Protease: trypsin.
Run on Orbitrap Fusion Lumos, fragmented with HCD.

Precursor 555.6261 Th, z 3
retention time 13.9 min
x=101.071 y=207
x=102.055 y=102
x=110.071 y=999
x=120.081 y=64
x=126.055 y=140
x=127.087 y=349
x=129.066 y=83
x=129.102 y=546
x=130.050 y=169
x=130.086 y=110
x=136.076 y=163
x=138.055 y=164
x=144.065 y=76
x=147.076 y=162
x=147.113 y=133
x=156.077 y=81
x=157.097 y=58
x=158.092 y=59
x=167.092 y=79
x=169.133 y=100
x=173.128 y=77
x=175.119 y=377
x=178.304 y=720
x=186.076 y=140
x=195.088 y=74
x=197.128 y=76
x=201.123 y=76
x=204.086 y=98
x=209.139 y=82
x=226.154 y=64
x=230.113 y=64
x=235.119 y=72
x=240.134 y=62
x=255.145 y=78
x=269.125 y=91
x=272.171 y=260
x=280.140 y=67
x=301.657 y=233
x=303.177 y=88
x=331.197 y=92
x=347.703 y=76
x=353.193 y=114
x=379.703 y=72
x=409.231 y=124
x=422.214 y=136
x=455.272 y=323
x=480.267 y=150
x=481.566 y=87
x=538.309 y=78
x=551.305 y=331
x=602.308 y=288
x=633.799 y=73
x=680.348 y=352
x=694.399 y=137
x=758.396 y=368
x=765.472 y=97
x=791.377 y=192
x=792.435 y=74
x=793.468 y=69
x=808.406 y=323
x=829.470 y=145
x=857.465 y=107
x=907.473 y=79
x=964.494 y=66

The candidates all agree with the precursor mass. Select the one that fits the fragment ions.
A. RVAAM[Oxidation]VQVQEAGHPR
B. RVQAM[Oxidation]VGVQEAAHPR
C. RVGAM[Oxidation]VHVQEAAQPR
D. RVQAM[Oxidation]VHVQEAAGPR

Best fit: B

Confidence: confident, 99%
Fragment assignments:
101.071  immonium Q
102.055  immonium E
110.071  immonium H
120.081  b2-NH3^2
129.102  VG-CO internal
157.097  VG internal
158.092  y1-NH3
175.119  y1
235.119  HP internal
255.145  y2-NH3
272.171  y2
280.140  AAH internal
301.657  b5^2
379.703  b7^2
409.231  y3
455.272  b4
480.267  y4
538.309  b5-CH4SO
551.305  y5
602.308  b5
680.348  y6
694.399  b7-CH4SO
758.396  b7
791.377  y7-NH3
793.468  b8-CH4SO
808.406  y7
829.470  a8
857.465  b8
907.473  y8
964.494  y9